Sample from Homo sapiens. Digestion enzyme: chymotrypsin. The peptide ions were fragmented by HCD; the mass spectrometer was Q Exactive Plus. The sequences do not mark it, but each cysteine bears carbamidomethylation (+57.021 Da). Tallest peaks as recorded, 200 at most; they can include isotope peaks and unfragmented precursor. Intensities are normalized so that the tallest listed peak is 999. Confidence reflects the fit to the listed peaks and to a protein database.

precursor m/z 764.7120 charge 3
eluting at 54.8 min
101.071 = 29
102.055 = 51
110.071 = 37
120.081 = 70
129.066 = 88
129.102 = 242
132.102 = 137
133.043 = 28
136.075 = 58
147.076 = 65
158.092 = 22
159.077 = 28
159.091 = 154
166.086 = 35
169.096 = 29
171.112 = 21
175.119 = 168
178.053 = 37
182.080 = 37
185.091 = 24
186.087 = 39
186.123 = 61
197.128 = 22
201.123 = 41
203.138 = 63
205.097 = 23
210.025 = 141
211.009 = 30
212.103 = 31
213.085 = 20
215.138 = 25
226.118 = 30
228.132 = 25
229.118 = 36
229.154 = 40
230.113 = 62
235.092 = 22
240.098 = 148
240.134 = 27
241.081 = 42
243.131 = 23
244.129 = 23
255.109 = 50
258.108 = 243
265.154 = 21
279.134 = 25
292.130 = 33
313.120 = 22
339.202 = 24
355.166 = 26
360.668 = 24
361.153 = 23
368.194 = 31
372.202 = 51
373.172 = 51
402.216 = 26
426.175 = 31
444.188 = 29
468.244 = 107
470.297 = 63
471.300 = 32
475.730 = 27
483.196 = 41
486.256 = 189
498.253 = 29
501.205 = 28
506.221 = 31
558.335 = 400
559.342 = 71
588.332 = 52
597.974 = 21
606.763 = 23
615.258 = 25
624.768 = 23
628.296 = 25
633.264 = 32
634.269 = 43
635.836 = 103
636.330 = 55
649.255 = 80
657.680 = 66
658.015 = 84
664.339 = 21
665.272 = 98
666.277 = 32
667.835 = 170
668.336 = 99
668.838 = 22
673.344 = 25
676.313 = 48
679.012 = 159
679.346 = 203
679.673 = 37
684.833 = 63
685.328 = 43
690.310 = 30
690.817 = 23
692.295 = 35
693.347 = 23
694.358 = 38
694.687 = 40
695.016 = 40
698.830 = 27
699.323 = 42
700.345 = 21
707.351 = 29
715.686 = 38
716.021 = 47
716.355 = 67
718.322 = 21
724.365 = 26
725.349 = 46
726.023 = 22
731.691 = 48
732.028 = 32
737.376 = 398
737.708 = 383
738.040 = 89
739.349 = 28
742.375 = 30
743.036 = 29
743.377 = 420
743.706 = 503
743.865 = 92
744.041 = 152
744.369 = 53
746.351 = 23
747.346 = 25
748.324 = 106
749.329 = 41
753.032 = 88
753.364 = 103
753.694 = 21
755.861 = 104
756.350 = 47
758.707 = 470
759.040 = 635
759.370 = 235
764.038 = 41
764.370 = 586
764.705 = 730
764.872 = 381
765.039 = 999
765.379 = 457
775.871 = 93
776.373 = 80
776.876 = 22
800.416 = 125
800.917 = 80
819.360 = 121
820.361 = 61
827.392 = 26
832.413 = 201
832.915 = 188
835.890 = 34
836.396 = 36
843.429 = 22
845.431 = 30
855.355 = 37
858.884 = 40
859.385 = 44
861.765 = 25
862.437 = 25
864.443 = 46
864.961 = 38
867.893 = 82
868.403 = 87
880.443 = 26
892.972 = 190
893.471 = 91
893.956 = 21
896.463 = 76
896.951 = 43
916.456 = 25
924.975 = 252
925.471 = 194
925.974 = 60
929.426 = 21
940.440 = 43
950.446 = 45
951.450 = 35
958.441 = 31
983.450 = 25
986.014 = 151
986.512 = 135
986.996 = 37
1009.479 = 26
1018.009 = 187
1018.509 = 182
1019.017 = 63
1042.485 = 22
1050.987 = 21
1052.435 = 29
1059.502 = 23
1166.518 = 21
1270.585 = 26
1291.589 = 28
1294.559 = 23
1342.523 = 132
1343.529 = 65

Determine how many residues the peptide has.
19 amino acid residues.

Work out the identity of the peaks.
175.119: y1 +R, 558.335: y5, 667.835: y11++, 725.349: y12++ +D, 775.871: y13++ +T, 832.413: y14++ +L, 896.463: y15++ +K, 924.975: y16++ +G, 1018.009: y17++ +W, 679.012: y17+++, 258.108: b2 +EQ, 444.188: b3 +W, 501.205: b4 +G, 843.429: b7 +KLT, 867.893: b14++, 1059.502: b18++, 158.092: y1-NH3, 635.836: y11-CH4SO++, 693.347: y12-CH4SO++, 800.416: y14-CH4SO++, 892.972: y16-CH4SO++, 916.456: y16-NH3++, 986.014: y17-CH4SO++, 240.098: b2-H2O, 241.081: b2-NH3, 426.175: b3-H2O, 483.196: b4-H2O, 940.440: b8-H2O, 858.884: b14-H2O++, 1050.987: b18-NH3++, 102.055: a1, 230.113: a2, 743.377: precursor-CH4SO+++, 758.707: precursor-H2O+++, 764.705: precursor+++, 372.202: int. WGK, 101.071: immonium Q, 133.043: immonium C(cam), 159.091: immonium W, 559.342: y5 iso1, 668.336: y11++ iso1, 668.838: y11++ iso2, 679.346: y17+++ iso1, 743.706: precursor-CH4SO+++ iso1, 744.041: precursor-CH4SO+++ iso2, 744.369: precursor-CH4SO+++ iso3, 759.040: precursor-H2O+++ iso1, 759.370: precursor-H2O+++ iso2, 765.039: precursor+++ iso1, 765.379: precursor+++ iso2, 776.373: y13++ iso1, 776.876: y13++ iso2, 800.917: y14-CH4SO++ iso1, 832.915: y14++ iso1, 859.385: b14-H2O++ iso1, 893.471: y16-CH4SO++ iso1, 925.471: y16++ iso1, 925.974: y16++ iso2, 986.512: y17-CH4SO++ iso1, 1018.509: y17++ iso1, 1019.017: y17++ iso2

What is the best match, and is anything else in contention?
EQWGKLTDCVVM(ox)RDPASKR [99%]